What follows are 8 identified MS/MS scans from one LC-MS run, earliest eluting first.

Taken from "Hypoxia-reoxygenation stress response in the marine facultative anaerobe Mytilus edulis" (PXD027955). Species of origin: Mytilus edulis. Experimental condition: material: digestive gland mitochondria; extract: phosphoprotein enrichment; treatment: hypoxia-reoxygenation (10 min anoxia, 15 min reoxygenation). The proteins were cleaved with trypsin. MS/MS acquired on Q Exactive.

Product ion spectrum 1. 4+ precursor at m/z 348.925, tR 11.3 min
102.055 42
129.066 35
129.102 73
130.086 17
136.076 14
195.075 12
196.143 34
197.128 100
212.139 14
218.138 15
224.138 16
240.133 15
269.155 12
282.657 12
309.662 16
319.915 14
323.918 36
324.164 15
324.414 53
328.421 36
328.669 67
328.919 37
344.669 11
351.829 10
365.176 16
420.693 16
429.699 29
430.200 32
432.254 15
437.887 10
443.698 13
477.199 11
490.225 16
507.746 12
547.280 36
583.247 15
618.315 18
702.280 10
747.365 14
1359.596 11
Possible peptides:
#1 QIM(ox)KEEADREK	high, 90%
Molecular formula: C56H97N17O22S; Calculated mass: 1391.6715 Da; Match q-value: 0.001
Fragment matches:
102.055 42 immonium E
129.066 35 unknown
129.102 73 y(1)-H2O
130.086 17 y(1)-NH3
136.076 14 unknown
195.075 12 unknown
196.143 34 unknown
197.128 100 unknown
212.139 14 unknown
218.138 15 unknown
224.138 16 b(2)-H2O
240.133 15 unknown
269.155 12 unknown
282.657 12 unknown
309.662 16 y(5)^2
319.915 14 unknown
323.918 36 unknown
324.164 15 unknown
324.414 53 unknown
328.421 36 unknown
328.669 67 unknown
328.919 37 unknown
344.669 11 p-NH3^4
351.829 10 unknown
365.176 16 y(6)-H2O^2
420.693 16 unknown
429.699 29 y(7)-H2O^2
430.200 32 y(7)-H2O^2 M+1
432.254 15 y(3)
437.887 10 unknown
443.698 13 unknown
477.199 11 unknown
490.225 16 unknown
507.746 12 unknown
547.280 36 y(4)
583.247 15 unknown
618.315 18 y(5)
702.280 10 unknown
747.365 14 y(6)
1359.596 11 unknown

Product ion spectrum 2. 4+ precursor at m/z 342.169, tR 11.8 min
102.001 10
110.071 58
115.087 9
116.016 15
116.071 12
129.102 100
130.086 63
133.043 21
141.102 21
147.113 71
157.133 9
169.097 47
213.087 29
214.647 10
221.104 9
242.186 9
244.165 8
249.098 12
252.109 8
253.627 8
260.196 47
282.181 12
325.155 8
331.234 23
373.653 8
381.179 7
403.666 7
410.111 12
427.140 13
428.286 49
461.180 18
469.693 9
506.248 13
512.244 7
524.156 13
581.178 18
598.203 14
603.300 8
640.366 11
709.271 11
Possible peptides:
#1 C(cam)EHNGKPDPALK	very high, 99%
Molecular formula: C57H92N18O19S; Calculated mass: 1364.6507 Da; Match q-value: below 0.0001; Protein: NRCAM (MEDL_64353, A0A8S3VCR4)
Fragment matches:
102.001 10 unknown
110.071 58 immonium H
115.087 9 unknown
116.016 15 unknown
116.071 12 unknown
129.102 100 y(1)-H2O
130.086 63 y(1)-NH3
133.043 21 a(1)
141.102 21 int(PA-CO)
147.113 71 y(1)
157.133 9 unknown
169.097 47 int(PA)
213.087 29 int(PD)
214.647 10 y(4)^2
221.104 9 unknown
242.186 9 y(2)-H2O
244.165 8 unknown
249.098 12 unknown
252.109 8 int(HN)
253.627 8 unknown
260.196 47 y(2)
282.181 12 int(PAL)
325.155 8 unknown
331.234 23 y(3)
373.653 8 unknown
381.179 7 int(PDPA)
403.666 7 b(7)-NH3^2
410.111 12 unknown
427.140 13 b(3)
428.286 49 y(4)
461.180 18 b(8)-NH3^2
469.693 9 b(8)^2
506.248 13 unknown
512.244 7 unknown
524.156 13 b(4)-NH3
581.178 18 b(5)-NH3
598.203 14 b(5)
603.300 8 unknown
640.366 11 y(6)
709.271 11 b(6)-NH3

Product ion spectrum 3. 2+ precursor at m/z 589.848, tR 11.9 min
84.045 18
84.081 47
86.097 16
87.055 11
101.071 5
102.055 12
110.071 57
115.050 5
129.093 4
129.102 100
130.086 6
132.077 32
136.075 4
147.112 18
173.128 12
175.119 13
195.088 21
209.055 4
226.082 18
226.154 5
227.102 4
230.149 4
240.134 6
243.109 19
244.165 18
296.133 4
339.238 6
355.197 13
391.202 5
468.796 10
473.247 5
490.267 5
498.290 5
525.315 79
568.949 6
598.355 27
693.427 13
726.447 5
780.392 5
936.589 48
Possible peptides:
#1 NQPLKPEKPK	very high, 99%
Molecular formula: C53H91N15O15; Calculated mass: 1177.6819 Da; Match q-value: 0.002; Protein: Ubiquitin domain-containing protein 1,Ubiquitin domain-containing protein 2 (MEDL_60501, A0A8S3V4E0)
Fragment matches:
84.045 18 immonium E-H2O
84.081 47 immonium K-NH3
86.097 16 immonium L/I
87.055 11 a(1)
101.071 5 immonium Q
102.055 12 immonium E
110.071 57 unknown
115.050 5 unknown
129.093 4 unknown
129.102 100 y(1)-H2O
130.086 6 y(1)-NH3
132.077 32 unknown
136.075 4 unknown
147.112 18 y(1)
173.128 12 unknown
175.119 13 unknown
195.088 21 unknown
209.055 4 unknown
226.082 18 b(2)-NH3
226.154 5 y(2)-H2O
227.102 4 unknown
230.149 4 unknown
240.134 6 unknown
243.109 19 b(2)
244.165 18 y(2)
296.133 4 unknown
339.238 6 int(PLK)
355.197 13 int(KPE)
391.202 5 unknown
468.796 10 y(8)^2
473.247 5 unknown
490.267 5 unknown
498.290 5 unknown
525.315 79 unknown
568.949 6 unknown
598.355 27 y(5)
693.427 13 int(PLKPEK)
726.447 5 y(6)
780.392 5 unknown
936.589 48 y(8)

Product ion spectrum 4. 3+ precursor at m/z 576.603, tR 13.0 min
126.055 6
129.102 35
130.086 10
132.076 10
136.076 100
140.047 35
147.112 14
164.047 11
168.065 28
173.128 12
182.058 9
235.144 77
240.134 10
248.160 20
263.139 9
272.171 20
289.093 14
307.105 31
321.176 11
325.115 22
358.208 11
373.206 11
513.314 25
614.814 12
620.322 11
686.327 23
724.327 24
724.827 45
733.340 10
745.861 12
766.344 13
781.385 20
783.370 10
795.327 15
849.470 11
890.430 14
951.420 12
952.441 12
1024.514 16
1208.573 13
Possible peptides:
#1 YVQEDDETKDKETK	high, 90%
Molecular formula: C72H114N18O31; Calculated mass: 1726.7897 Da; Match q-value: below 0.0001; Protein: NADH dehydrogenase [ubiquinone] 1 alpha subcomplex assembly factor 3 (MEDL_40076, A0A8S3T0F1)
Fragment matches:
126.055 6 unknown
129.102 35 y(1)-H2O
130.086 10 y(1)-NH3
132.076 10 unknown
136.076 100 immonium Y
140.047 35 unknown
147.112 14 y(1)
164.047 11 unknown
168.065 28 unknown
173.128 12 unknown
182.058 9 unknown
235.144 77 a(2)
240.134 10 unknown
248.160 20 y(2)
263.139 9 b(2)
272.171 20 unknown
289.093 14 unknown
307.105 31 unknown
321.176 11 unknown
325.115 22 unknown
358.208 11 unknown
373.206 11 unknown
513.314 25 unknown
614.814 12 unknown
620.322 11 y(5)
686.327 23 unknown
724.327 24 y(12)-H2O^2
724.827 45 y(12)-NH3^2
733.340 10 y(12)^2
745.861 12 unknown
766.344 13 unknown
781.385 20 unknown
783.370 10 unknown
795.327 15 unknown
849.470 11 y(7)
890.430 14 unknown
951.420 12 unknown
952.441 12 unknown
1024.514 16 unknown
1208.573 13 y(10)

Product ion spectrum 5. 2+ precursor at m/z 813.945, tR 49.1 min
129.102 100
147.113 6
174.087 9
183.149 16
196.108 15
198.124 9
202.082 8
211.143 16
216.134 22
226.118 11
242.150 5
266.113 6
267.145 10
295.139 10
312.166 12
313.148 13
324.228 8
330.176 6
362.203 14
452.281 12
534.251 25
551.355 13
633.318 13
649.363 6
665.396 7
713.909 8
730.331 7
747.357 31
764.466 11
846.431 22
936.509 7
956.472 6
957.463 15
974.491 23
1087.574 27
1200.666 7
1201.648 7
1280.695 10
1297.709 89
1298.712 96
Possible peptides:
#1 NSKPIIQVNVGDSQK	very high, 99%
Molecular formula: C69H119N21O24; Calculated mass: 1625.8737 Da; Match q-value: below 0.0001
Fragment matches:
129.102 100 y(1)-H2O
147.113 6 y(1)
174.087 9 a(2)
183.149 16 int(PI-CO)
196.108 15 unknown
198.124 9 int(SK-H2O)
202.082 8 b(2)
211.143 16 int(PI)
216.134 22 int(SK)
226.118 11 unknown
242.150 5 int(IQ)
266.113 6 unknown
267.145 10 unknown
295.139 10 unknown
312.166 12 b(3)-H2O
313.148 13 b(3)-NH3
324.228 8 int(PII)
330.176 6 b(3)
362.203 14 y(3)
452.281 12 unknown
534.251 25 y(5)
551.355 13 int(PIIQV)
633.318 13 y(6)
649.363 6 y(12)^2
665.396 7 int(PIIQVN)
713.909 8 unknown
730.331 7 y(7)-NH3
747.357 31 y(7)
764.466 11 unknown
846.431 22 y(8)
936.509 7 unknown
956.472 6 y(9)-H2O
957.463 15 y(9)-NH3
974.491 23 y(9)
1087.574 27 y(10)
1200.666 7 y(11)
1201.648 7 unknown
1280.695 10 unknown
1297.709 89 y(12)
1298.712 96 y(12) M+1

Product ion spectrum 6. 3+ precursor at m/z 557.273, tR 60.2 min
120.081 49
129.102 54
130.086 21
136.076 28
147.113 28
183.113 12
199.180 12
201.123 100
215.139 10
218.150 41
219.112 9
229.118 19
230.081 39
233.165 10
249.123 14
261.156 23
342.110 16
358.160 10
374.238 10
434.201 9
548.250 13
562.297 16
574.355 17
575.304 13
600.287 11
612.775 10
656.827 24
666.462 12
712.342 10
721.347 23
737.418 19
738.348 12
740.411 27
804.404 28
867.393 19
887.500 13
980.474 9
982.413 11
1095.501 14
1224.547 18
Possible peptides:
#1 DLELSREHDLEDAK	very high, 99%
Molecular formula: C69H112N20O28; Calculated mass: 1668.7955 Da; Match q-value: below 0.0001
Fragment matches:
120.081 49 unknown
129.102 54 y(1)-H2O
130.086 21 y(1)-NH3
136.076 28 unknown
147.113 28 y(1)
183.113 12 unknown
199.180 12 unknown
201.123 100 a(2)
215.139 10 unknown
218.150 41 y(2)
219.112 9 unknown
229.118 19 b(2)
230.081 39 unknown
233.165 10 unknown
249.123 14 unknown
261.156 23 unknown
342.110 16 unknown
358.160 10 b(3)
374.238 10 unknown
434.201 9 unknown
548.250 13 b(9)^2
562.297 16 unknown
574.355 17 unknown
575.304 13 y(5)
600.287 11 y(10)^2
612.775 10 unknown
656.827 24 y(11)^2
666.462 12 unknown
712.342 10 y(12)-H2O^2
721.347 23 y(12)^2
737.418 19 unknown
738.348 12 unknown
740.411 27 unknown
804.404 28 unknown
867.393 19 unknown
887.500 13 unknown
980.474 9 b(8)
982.413 11 unknown
1095.501 14 b(9)
1224.547 18 unknown

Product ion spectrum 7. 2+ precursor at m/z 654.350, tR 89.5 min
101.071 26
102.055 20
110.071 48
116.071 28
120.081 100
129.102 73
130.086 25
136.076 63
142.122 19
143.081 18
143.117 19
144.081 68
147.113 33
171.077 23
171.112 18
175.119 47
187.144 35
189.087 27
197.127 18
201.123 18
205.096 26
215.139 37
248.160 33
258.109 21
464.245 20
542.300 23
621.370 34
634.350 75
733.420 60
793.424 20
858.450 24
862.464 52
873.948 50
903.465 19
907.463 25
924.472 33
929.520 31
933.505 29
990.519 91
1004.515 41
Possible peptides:
#1 FGLGAEVGISTTR	very high, 99%
Molecular formula: C57H94N16O19; Calculated mass: 1306.6881 Da; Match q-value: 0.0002
Fragment matches:
101.071 26 unknown
102.055 20 immonium E
110.071 48 unknown
116.071 28 unknown
120.081 100 immonium F
129.102 73 unknown
130.086 25 unknown
136.076 63 unknown
142.122 19 unknown
143.081 18 unknown
143.117 19 unknown
144.081 68 unknown
147.113 33 unknown
171.077 23 unknown
171.112 18 unknown
175.119 47 y(1)
187.144 35 unknown
189.087 27 unknown
197.127 18 unknown
201.123 18 unknown
205.096 26 b(2)
215.139 37 unknown
248.160 33 unknown
258.109 21 int(GAE)
464.245 20 y(4)
542.300 23 unknown
621.370 34 unknown
634.350 75 y(6)
733.420 60 y(7)
793.424 20 unknown
858.450 24 unknown
862.464 52 y(8)
873.948 50 unknown
903.465 19 unknown
907.463 25 unknown
924.472 33 unknown
929.520 31 unknown
933.505 29 y(9)
990.519 91 y(10)
1004.515 41 unknown

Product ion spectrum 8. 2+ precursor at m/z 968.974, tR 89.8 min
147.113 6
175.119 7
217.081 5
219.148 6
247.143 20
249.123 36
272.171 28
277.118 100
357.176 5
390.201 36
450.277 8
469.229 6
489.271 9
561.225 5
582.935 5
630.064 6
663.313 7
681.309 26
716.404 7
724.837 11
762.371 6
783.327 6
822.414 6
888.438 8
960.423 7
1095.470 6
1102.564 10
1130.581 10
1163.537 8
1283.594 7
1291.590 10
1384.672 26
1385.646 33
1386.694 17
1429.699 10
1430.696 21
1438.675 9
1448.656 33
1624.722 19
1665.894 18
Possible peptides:
#1 FEIVPTGM(ox)SAGDNIVNEK	high, 90%
Molecular formula: C83H133N21O30S; Calculated mass: 1935.9248 Da; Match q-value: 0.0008; Protein: IBA57 (MEDL_6032, A0A8S3Q8A6)
Fragment matches:
147.113 6 y(1)
175.119 7 unknown
217.081 5 unknown
219.148 6 unknown
247.143 20 unknown
249.123 36 a(2)
272.171 28 unknown
277.118 100 b(2)
357.176 5 unknown
390.201 36 b(3)
450.277 8 unknown
469.229 6 unknown
489.271 9 b(4)
561.225 5 unknown
582.935 5 unknown
630.064 6 unknown
663.313 7 unknown
681.309 26 unknown
716.404 7 unknown
724.837 11 y(14)^2
762.371 6 unknown
783.327 6 unknown
822.414 6 unknown
888.438 8 y(8)
960.423 7 unknown
1095.470 6 unknown
1102.564 10 unknown
1130.581 10 unknown
1163.537 8 unknown
1283.594 7 unknown
1291.590 10 unknown
1384.672 26 y(14)-CH4SO
1385.646 33 unknown
1386.694 17 unknown
1429.699 10 unknown
1430.696 21 unknown
1438.675 9 unknown
1448.656 33 b(14)
1624.722 19 unknown
1665.894 18 unknown